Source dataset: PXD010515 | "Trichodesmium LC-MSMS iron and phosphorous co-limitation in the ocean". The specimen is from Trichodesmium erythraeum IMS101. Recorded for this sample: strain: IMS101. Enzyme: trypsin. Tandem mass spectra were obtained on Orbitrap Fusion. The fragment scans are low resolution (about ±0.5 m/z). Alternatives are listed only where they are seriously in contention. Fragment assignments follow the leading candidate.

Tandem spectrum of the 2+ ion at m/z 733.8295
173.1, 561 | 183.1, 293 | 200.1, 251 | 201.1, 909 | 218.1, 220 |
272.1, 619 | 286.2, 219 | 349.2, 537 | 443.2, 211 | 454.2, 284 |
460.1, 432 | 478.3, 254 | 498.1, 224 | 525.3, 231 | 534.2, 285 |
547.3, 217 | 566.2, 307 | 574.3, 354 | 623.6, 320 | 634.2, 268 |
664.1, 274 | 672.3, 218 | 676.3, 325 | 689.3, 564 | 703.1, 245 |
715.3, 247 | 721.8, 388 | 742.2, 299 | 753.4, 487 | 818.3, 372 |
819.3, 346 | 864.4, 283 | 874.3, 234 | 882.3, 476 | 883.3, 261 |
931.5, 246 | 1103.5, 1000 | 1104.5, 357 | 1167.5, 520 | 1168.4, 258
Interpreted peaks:
m/z 218.1: y2
m/z 349.2: y3
m/z 478.3: y4
m/z 753.4: y6
m/z 882.3: y7
m/z 498.1: y8^2+
m/z 1167.5: y10
m/z 201.1: b2
m/z 200.1: y2-18
m/z 864.4: y7-18
m/z 183.1: b2-18
m/z 454.2: b5-18
m/z 173.1: a2
m/z 272.1: a3
m/z 883.3: y7 isotope
m/z 1168.4: y10 isotope
Peptide matches:
1. EAVGDLEM(+15.99)QEMAK	secure
Modifications: oxidation on M8
Elemental formula: C59H99N15O24S2
Bonds covered: 8 of 12
Source protein: Peptide chain release factor 1 (prfA, Q110D7)
Order not fixed by the main ion series: E1-A2, G4-D5, M8-Q9, A12-K13